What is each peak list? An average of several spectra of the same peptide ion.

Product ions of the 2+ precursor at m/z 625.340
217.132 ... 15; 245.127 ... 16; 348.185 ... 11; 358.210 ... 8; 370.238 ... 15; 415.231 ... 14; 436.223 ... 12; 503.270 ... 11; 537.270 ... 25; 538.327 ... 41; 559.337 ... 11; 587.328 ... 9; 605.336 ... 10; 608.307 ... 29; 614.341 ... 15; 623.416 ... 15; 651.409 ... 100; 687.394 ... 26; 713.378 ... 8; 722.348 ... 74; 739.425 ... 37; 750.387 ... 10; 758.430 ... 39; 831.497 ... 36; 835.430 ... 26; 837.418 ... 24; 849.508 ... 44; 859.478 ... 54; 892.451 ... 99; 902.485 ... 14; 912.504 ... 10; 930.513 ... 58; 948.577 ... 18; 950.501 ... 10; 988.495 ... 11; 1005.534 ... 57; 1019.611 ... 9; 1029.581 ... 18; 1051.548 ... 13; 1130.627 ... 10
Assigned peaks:
y9	892.451
y7	722.348
y10	1005.534
y6	608.307
y8	835.430
y5	537.270
b2	245.127
a2	217.132
b4	415.231
y4	436.223
y10(2+)	503.270
b3	358.210
Match: MLLGLNATGFGR
P(correct): 99%
Not ruled out: -
PTMs: none; Chemical formula: C55H92N16O15S; Calculated monoisotopic mass: 1248.6649 Da

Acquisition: This sample is of Zea mays origin. These are CID spectra.